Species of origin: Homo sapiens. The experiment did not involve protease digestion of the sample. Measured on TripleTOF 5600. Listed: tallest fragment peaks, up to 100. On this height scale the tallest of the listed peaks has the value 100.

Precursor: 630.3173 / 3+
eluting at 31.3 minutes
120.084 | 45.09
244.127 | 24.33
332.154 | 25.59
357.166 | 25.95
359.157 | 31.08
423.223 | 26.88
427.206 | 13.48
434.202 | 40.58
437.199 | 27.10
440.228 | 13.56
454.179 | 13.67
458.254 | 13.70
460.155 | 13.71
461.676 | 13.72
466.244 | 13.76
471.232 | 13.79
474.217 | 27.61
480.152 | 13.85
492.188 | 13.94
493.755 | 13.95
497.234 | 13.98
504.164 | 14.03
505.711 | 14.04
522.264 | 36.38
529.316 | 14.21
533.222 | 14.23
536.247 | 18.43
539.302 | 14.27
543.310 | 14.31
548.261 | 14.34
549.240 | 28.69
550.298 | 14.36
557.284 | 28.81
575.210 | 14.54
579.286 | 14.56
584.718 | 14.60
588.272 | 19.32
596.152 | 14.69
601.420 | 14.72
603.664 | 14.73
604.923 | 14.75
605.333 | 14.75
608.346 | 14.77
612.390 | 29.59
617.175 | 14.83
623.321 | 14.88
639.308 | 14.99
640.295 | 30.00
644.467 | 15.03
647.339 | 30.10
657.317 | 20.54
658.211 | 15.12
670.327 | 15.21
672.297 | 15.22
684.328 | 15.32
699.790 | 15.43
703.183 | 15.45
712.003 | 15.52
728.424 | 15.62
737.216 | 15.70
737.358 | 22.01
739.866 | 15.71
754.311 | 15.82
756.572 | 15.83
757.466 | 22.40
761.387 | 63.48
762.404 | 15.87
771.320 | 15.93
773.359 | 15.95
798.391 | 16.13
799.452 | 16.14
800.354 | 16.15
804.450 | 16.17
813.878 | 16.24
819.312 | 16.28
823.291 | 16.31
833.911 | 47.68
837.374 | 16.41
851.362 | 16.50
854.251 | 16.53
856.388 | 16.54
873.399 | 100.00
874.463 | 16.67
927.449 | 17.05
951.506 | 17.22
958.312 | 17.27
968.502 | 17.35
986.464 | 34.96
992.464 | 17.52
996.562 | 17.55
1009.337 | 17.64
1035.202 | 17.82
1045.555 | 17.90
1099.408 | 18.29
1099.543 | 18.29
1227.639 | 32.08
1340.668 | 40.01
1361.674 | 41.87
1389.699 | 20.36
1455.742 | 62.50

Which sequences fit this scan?
KDDVAQTDLLQIDPNFG [0.90]

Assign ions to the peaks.
434.202 y4 | 549.240 y5 | 244.127 b2 | 359.157 b3 | 657.317 b6 | 873.399 b8 | 437.199 b8^2+ | 986.464 b9 | 1099.543 b10 | 1227.639 b11 | 1455.742 b13 | 833.911 b15^2+ | 773.359 y7-NH3 | 639.308 b6-H2O | 640.295 b6-NH3

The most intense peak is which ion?
At m/z 873.399: b8, corresponding to the first 8 residues (KDDVAQTD), charge 1+.

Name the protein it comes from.
Amino acid transporter heavy chain SLC3A2 (SLC3A2, P08195), residues 269 to 285.

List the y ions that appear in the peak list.
y4 and y5.